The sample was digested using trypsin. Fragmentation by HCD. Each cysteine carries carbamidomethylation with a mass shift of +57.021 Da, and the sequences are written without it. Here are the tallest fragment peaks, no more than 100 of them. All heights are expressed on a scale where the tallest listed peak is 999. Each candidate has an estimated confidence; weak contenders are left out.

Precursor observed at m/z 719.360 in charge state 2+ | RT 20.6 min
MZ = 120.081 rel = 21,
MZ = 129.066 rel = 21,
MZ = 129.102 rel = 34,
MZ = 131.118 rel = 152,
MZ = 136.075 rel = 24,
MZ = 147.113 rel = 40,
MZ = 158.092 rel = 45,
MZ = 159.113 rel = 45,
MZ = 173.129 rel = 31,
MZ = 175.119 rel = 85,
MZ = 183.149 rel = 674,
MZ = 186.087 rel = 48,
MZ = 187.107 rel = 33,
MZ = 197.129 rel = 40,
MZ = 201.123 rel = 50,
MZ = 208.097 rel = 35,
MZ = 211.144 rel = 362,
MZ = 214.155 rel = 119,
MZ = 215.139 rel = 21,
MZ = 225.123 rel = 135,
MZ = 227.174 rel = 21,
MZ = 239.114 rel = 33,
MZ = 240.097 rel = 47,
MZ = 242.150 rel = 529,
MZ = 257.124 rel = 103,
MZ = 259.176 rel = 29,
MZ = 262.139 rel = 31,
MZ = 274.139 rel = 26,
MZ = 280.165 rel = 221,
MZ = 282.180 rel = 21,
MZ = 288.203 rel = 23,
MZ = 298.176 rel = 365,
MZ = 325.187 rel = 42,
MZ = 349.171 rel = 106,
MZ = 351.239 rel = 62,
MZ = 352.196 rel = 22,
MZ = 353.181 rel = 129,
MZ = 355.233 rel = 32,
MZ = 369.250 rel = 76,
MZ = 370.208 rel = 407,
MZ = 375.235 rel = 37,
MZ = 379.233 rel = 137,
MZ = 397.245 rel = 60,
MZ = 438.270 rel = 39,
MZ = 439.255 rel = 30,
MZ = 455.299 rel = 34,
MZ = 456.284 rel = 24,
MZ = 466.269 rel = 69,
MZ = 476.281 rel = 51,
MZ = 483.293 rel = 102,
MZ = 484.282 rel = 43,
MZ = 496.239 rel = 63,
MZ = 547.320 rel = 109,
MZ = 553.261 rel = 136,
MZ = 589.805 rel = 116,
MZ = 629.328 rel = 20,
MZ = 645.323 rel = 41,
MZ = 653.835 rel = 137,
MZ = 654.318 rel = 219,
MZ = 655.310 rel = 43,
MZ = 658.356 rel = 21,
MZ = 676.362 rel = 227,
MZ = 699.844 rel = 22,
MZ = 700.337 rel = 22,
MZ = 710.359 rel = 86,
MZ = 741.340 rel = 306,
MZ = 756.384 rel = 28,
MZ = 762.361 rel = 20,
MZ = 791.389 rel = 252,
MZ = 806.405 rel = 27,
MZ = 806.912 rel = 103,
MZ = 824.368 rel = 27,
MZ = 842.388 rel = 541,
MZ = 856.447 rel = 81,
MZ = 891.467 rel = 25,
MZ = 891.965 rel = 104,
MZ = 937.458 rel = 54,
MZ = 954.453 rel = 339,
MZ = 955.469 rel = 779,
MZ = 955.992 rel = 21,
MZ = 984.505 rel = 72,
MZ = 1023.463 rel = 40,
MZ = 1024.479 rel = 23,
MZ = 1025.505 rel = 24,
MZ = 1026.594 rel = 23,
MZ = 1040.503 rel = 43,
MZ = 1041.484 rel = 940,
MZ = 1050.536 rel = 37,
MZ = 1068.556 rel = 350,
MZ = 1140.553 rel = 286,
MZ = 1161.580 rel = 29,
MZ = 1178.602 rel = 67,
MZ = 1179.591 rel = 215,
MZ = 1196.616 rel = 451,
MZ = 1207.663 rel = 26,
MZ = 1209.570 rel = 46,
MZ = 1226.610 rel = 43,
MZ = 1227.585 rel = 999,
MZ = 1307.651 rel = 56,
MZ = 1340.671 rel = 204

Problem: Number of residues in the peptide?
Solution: The peptide is 13 residues long.

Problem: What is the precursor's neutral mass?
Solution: 1436.705 Da, obtained as 2 × (m/z − 1.00728).

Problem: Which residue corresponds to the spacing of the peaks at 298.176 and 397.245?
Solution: The two peaks differ by 99.069; this matches valine (V), residue mass 99.068.

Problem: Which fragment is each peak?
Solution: 175.119 = y1; 288.203 = y2; 375.235 = y3; 476.281 = y4; 547.320 = y5; 676.362 = y6; 791.389 = y7; 954.453 = y8; 1041.484 = y9; 1140.553 = y10; 1227.585 = y11; 1340.671 = y12; 211.144 = b2; 298.176 = b3; 397.245 = b4; 762.361 = b7; 158.092 = y1-NH3; 658.356 = y6-H2O; 1209.570 = y11-H2O; 280.165 = b3-H2O; 379.233 = b4-H2O; 466.269 = b5-H2O; 629.328 = b6-H2O; 183.149 = a2; 369.250 = a4; 710.359 = p-H2O²⁺; 159.113 = internal SV-CO; 173.129 = internal LS-CO; 187.107 = internal SV; 201.123 = internal LS; 274.139 = internal SVS; 136.075 = immonium Y

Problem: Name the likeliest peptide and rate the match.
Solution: PLSVSYDQ[+0.9840]ATSLR
How sure: 90%
Likely co-fragmented peptide: IQQILTSTGFSDK [z=2] - 147.113 = y1; 242.150 = b2; 262.139 = y2; 349.171 = y3; 370.208 = b3; 483.293 = b4; 496.239 = y4; 553.261 = y5; 741.340 = y7; 842.388 = y8; 955.469 = y9; 1068.556 = y10; 1196.616 = y11